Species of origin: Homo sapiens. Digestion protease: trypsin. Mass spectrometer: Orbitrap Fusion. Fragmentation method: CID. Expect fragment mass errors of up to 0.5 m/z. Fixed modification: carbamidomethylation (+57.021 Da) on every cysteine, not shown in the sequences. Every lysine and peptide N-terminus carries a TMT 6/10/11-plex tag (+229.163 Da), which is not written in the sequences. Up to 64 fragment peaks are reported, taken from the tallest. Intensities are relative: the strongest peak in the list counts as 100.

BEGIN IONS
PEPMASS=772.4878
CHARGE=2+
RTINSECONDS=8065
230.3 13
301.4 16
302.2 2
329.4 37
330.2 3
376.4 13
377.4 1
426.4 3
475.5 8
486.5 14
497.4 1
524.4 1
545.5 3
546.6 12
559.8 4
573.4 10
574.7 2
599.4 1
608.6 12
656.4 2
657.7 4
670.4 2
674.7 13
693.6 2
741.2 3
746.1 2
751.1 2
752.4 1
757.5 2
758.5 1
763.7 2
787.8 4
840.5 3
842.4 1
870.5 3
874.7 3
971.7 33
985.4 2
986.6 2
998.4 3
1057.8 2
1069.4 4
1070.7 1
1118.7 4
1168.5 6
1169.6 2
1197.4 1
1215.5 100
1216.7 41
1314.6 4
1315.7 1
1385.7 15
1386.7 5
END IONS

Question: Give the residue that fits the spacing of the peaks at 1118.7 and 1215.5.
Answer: A difference of 96.8 is observed; it matches proline (P), residue mass 97.1.

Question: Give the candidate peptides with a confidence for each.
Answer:
  VPFPSIQAVK - 99%

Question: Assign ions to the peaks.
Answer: y1+ +K (376.4), y2+ +V (475.5), y3+ +A (546.6), y4+ +Q (674.7), y5+ +I (787.8), y6+ +S (874.7), y7+ +P (971.7), y7++ (486.5), y8+ +F (1118.7), y8++ (559.8), y9+ +P (1215.5), y9++ (608.6), b1+ +V (329.4), b2+ +P (426.4), b3+ +F (573.4), b5+ +PS (757.5), b6+ +I (870.5), y4-NH3+ (657.7), a1+ (301.4), a3+ (545.5), parent-H2O++ (763.7), y1+ 13C (377.4), y9+ 13C (1216.7)

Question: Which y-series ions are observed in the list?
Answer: y1, y2, y3, y4, y5, y6, y7, y8 and y9.

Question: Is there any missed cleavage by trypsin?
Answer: No, none.